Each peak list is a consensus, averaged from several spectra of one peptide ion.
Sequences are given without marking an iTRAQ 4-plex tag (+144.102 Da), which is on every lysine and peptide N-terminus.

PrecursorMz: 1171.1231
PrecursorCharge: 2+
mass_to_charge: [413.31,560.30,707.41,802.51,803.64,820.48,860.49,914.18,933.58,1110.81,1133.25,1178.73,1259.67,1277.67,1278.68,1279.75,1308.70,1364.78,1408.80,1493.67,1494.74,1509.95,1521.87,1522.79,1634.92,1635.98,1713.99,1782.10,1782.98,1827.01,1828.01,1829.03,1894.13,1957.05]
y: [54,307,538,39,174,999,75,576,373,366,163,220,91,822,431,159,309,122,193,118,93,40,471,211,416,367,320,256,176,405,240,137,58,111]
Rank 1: QLENYKNETILFEQQR (strong, 90%)
Calculated monoisotopic mass: 2340.2317 Da; Share of listed intensity explained: 77%; Bonds covered: 7 of 15; Order taken from the database: Q1-E3, N4-K6, E8-T9, E13-R16
Explained peaks: y(3)-H2O = 413.31; y(4) = 560.30; y(5) = 707.41; y(6)-H2O = 802.51; y(6) = 820.48; y(13)²⁺ = 914.18; y(7) = 933.58; b(7) = 1178.73; y(10)-H2O = 1259.67; y(10) = 1277.67; y(10)+i = 1278.68; b(9) = 1408.80; b(10) = 1521.87; b(10)+i = 1522.79; b(11) = 1634.92; b(11)+i = 1635.98; b(12) = 1782.10; b(12)+i = 1782.98; y(13) = 1827.01; y(13)+i = 1828.01; b(13)-NH3 = 1894.13

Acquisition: The sample was obtained from Arabidopsis thaliana. Ions fragmented via CID. Fragment masses are of low resolution, good to about 0.5 m/z.